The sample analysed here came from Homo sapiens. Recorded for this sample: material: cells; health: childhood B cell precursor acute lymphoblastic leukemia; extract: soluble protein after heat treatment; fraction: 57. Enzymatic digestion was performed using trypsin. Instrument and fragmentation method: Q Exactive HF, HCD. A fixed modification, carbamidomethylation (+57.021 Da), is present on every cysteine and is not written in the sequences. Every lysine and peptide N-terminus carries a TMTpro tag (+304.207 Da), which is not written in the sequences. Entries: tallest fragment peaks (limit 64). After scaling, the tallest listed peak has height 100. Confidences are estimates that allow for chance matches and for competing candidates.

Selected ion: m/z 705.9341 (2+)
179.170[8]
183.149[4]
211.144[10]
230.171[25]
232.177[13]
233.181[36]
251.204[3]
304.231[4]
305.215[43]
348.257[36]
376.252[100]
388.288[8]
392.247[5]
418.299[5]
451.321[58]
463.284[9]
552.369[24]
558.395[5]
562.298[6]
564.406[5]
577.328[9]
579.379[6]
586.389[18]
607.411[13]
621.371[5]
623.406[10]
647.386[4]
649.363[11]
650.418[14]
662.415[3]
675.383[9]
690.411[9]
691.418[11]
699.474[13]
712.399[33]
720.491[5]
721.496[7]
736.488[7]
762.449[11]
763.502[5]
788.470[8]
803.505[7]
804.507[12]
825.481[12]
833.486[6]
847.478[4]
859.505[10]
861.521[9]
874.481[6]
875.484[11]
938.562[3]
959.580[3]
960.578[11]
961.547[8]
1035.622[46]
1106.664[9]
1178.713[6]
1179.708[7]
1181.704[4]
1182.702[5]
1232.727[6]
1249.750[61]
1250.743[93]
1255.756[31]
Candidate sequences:
* APLICTK 0.99
Modified residues: only the fixed ones
Molecular formula: C51[13C]14H113N11[15N]4O16S
Monoisotopic mass: 1409.8562 Da
Precursor mass error: -1.8 ppm
Matched intensity: 41%
Source protein: Retinoic acid-induced protein 1 (RAI1, Q7Z5J4)
Position in protein: 895-901
Precursor neutral mass: 1409.854 Da
Residues the ladder does not order: none
Identified fragments: 305.215 -> intact tag; 348.257 -> a1; 376.252 -> b1; 451.321 -> y1; 552.369 -> y2; 558.395 -> a3; 586.389 -> b3; 699.474 -> b4; 712.399 -> y3; 825.481 -> y4; 859.505 -> b5; 938.562 -> y5; 1035.622 -> y6